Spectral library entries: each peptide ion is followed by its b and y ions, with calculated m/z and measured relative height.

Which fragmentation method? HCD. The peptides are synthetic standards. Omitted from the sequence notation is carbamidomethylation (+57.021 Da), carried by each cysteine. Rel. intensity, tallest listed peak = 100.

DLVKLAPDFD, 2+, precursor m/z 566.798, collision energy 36
229.118 ... 100 (b2)
640.403 ... 93 (b6)
281.113 ... 76 (y2)
569.366 ... 61 (b5)
493.193 ... 59 (y4)
328.187 ... 56 (b3)
852.483 ... 38 (b8)
134.045 ... 35 (y1)
456.282 ... 19 (b4)
805.409 ... 15 (y7)
564.230 ... 14 (y5)
904.477 ... 14 (y8)

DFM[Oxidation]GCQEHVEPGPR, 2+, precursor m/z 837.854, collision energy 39
426.246 ... 100 (y4)
791.416 ... 22 (y7)
654.357 ... 17 (y6)
555.289 ... 15 (y5)
920.458 ... 11 (y8)
1265.569 ... 10 (y11)
175.119 ... 9 (y1)
263.103 ... 9 (b2)
1048.517 ... 7 (y9)
329.193 ... 5 (y3)
272.172 ... 4 (y2)
410.138 ... 4 (b3)
396.212 ... 3 (y7^2+)
1208.548 ... 3 (y10)
633.288 ... 2 (y11^2+)

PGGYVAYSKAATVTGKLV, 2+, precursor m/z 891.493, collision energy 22
832.954 ... 100 (b17^2+)
776.412 ... 74 (b16^2+)
545.272 ... 10 (b6)
474.235 ... 9 (b5)
1265.652 ... 9 (b13)
375.166 ... 8 (b4)
517.334 ... 8 (y5)
708.335 ... 7 (b7)
1065.536 ... 6 (b11)
1074.652 ... 6 (y11)
1237.715 ... 6 (y12)
1308.752 ... 6 (y13)
416.287 ... 5 (y4)
859.525 ... 5 (y9)
1166.584 ... 5 (b12)
359.265 ... 4 (y3)
717.451 ... 4 (y7)
842.967 ... 4 (y17^2+)
923.462 ... 4 (b9)
987.620 ... 4 (y10)
1366.700 ... 4 (b14)
616.403 ... 3 (y6)
788.488 ... 3 (y8)
795.367 ... 3 (b8)
994.499 ... 3 (b10)
1423.722 ... 3 (b15)

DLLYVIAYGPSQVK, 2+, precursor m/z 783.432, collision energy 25
962.531 ... 100 (y9)
849.446 ... 76 (y8)
615.346 ... 74 (y6)
778.409 ... 69 (y7)
342.202 ... 60 (b3)
1061.599 ... 55 (y10)
604.334 ... 45 (b5)
505.266 ... 41 (b4)
1224.662 ... 37 (y11)
229.118 ... 36 (b2)
558.325 ... 31 (y5)
788.455 ... 20 (b7)
717.418 ... 15 (b6)
951.519 ... 10 (b8)
147.113 ... 7 (y1)
246.181 ... 6 (y2)
1008.540 ... 6 (b9)
1337.746 ... 3 (y12)
612.835 ... 2 (y11^2+)
374.240 ... 1 (y3)
461.272 ... 1 (y4)
669.377 ... 1 (y12^2+)

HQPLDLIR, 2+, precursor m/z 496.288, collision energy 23
726.451 ... 100 (y6)
266.125 ... 63 (b2)
854.509 ... 11 (y7)
401.287 ... 7 (y3)
427.758 ... 6 (y7^2+)
591.289 ... 5 (b5)
175.119 ... 3 (y1)
516.314 ... 2 (y4)
817.457 ... 1 (b7)

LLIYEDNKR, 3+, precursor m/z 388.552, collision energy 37
824.390 ... 100 (y6)
661.326 ... 90 (y5)
175.119 ... 66 (y1)
417.257 ... 64 (y3)
532.284 ... 57 (y4)
227.175 ... 19 (b2)
303.214 ... 12 (y2)
412.698 ... 10 (y6^2+)
937.474 ... 6 (y7)
209.132 ... 4 (y3^2+)
331.167 ... 3 (y5^2+)
266.646 ... 1 (y4^2+)

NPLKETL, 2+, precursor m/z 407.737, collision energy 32
490.287 ... 100 (y4)
132.102 ... 85 (y1)
350.716 ... 77 (y6^2+)
603.371 ... 36 (y5)
233.150 ... 24 (y2)
700.424 ... 12 (y6)
212.103 ... 8 (b2)
325.187 ... 7 (b3)
362.192 ... 6 (y3)
582.325 ... 6 (b5)
683.372 ... 4 (b6)